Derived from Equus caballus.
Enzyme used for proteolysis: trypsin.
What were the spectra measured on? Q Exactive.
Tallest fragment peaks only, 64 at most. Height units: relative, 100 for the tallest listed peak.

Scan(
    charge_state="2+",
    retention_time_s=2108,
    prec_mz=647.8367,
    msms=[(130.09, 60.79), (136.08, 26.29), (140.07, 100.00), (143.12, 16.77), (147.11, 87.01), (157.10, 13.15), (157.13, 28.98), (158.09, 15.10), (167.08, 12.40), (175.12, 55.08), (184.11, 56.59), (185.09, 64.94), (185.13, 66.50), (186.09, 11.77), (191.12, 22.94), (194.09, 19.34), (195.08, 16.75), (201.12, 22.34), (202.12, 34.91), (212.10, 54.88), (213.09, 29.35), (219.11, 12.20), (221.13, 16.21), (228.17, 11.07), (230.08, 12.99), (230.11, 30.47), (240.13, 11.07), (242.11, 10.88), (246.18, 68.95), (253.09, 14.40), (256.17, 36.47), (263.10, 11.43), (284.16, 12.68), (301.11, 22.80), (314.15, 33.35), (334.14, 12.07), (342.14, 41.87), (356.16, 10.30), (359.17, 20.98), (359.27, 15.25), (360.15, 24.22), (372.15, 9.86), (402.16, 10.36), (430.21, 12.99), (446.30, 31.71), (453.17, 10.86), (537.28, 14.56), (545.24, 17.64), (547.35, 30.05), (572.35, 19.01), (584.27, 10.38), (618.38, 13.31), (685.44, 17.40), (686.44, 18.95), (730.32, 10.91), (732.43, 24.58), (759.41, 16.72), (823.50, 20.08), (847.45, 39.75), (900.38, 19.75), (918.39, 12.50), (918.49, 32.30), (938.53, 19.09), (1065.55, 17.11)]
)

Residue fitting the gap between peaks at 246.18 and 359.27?
The peaks are 113.09 apart, matching leucine or isoleucine (L/I) with residue mass 113.08.

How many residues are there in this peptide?
Peptide length = 12 residues.

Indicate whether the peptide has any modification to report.
No.

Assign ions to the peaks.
{"y1 +K": 147.11, "y2 +V": 246.18, "y3 +I": 359.27, "y4 +S": 446.30, "y5 +T": 547.35, "y6 +A": 618.38, "y7 +N": 732.43, "y8 +D": 847.45, "y9 +A": 918.49, "y10 +F": 1065.55, "b2 +QT": 230.11, "y1-NH3": 130.09, "y2-H2O": 228.17, "b2-H2O": 212.10, "b2-NH3": 213.09, "b3-H2O": 359.17, "b3-NH3": 360.15, "b4-H2O": 430.21, "b5-H2O": 545.24, "b7-H2O": 730.32, "b9-H2O": 918.39, "a2": 202.12, "internal-ADN": 301.11, "internal-FAD": 334.14, "internal-ADNA": 372.15, "internal-DNAT": 402.16}

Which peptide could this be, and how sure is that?
QTFADNATSIVK (prob. 99%)